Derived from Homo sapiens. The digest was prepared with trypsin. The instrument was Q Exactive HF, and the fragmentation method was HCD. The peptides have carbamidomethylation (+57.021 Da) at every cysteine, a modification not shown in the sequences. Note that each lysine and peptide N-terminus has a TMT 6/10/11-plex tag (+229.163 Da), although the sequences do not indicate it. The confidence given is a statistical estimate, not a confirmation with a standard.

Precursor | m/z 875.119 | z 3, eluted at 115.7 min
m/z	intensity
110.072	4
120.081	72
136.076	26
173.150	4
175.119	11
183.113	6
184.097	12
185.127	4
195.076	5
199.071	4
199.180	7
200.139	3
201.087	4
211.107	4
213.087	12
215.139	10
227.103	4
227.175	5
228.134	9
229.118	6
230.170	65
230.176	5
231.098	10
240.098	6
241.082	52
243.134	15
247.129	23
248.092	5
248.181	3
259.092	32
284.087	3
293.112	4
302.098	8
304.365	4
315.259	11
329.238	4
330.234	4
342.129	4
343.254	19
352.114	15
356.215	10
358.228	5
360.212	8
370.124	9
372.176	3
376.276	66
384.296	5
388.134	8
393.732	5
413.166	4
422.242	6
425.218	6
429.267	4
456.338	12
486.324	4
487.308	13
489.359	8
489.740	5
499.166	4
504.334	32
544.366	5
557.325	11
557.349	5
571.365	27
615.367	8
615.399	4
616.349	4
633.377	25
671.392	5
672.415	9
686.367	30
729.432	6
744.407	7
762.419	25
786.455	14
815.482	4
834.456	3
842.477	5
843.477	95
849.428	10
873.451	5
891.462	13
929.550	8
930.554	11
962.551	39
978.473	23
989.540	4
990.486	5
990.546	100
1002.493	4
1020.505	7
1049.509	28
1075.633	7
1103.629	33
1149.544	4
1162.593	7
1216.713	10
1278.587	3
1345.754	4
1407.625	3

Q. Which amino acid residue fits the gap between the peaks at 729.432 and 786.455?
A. Between the peaks lies a gap of 57.023, matching glycine (G), for which the residue mass is 57.021.

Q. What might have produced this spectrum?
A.
1. IIDTGGGFILEEEEEEEQK - 99%

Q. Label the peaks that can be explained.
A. F immonium (120.081), internal-IL-CO (199.180), internal-LE-CO (215.139), internal-IL (227.175), internal-ID (229.118), tag ion (230.170), internal-EE-CO (231.098), internal-EE-H2O (241.082), internal-LE (243.134), internal-EE (259.092), a1 (315.259), b1 (343.254), internal-ILE (356.215), internal-EEE-H2O (370.124), internal-LEE (372.176), y1 (376.276), internal-EEE (388.134), b2 (456.338), y2-H2O (486.324), y2-NH3 (487.308), y2 (504.334), b3 (571.365), y3-H2O (615.367), y3-NH3 (616.349), y3 (633.377), b4 (672.415), b5 (729.432), y4-H2O (744.407), y4 (762.419), b6 (786.455), a7 (815.482), b7 (843.477), y5-H2O (873.451), y5 (891.462), a8 (962.551), b8 (990.546), y6-H2O (1002.493), y6 (1020.505), a9 (1075.633), b9 (1103.629), y7 (1149.544), b10 (1216.713), y8 (1278.587), b11 (1345.754), y9 (1407.625)

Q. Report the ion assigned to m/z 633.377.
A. The peak at m/z 633.377 is assigned to y3, which represents the last 3 residues (EQK), charge 1+.

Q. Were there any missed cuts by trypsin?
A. Missed sites: 0.

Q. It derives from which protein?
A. DNA repair protein complementing XP-A cells (XPA, P23025), residues 68 to 86.